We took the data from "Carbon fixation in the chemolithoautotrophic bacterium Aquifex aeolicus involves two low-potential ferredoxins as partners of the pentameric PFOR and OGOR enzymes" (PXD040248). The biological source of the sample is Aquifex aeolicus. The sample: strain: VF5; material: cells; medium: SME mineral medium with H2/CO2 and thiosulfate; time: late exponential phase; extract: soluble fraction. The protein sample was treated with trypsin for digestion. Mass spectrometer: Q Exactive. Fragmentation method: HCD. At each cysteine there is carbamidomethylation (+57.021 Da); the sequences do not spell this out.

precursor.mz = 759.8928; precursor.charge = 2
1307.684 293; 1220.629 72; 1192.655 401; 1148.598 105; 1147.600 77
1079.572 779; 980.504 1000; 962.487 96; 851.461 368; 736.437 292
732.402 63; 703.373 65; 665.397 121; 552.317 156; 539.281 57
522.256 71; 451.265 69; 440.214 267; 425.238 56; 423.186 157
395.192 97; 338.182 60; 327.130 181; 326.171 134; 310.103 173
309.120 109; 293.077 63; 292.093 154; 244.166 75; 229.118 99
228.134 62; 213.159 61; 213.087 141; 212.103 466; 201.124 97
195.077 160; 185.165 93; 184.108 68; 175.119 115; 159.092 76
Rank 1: NPDLVEDALTLYR
Confidence in the match: 99%
Elemental formula: C67H107N17O23
Calculated monoisotopic mass: 1517.7726 Da
Mass error: -1.0 ppm
Intensity explained: 87%
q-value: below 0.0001
Protein's organism: Aquifex aeolicus
Observed mass: 1517.771 Da
Explained peaks:
175.119	y1
184.108	a2
185.165	int LV-CO
195.077	b2-NH3
201.124	int DL-CO
212.103	b2
213.087	int PD
213.159	int LV
229.118	int DL
309.120	b3-H2O
310.103	b3-NH3
326.171	int PDL
327.130	b3
338.182	y2
423.186	b4-NH3
425.238	int PDLV
440.214	b4
451.265	y3
522.256	b5-NH3
539.281	b5
552.317	y4
665.397	y5
736.437	y6
851.461	y7
962.487	y8-H2O
980.504	y8
1079.572	y9
1192.655	y10
1307.684	y11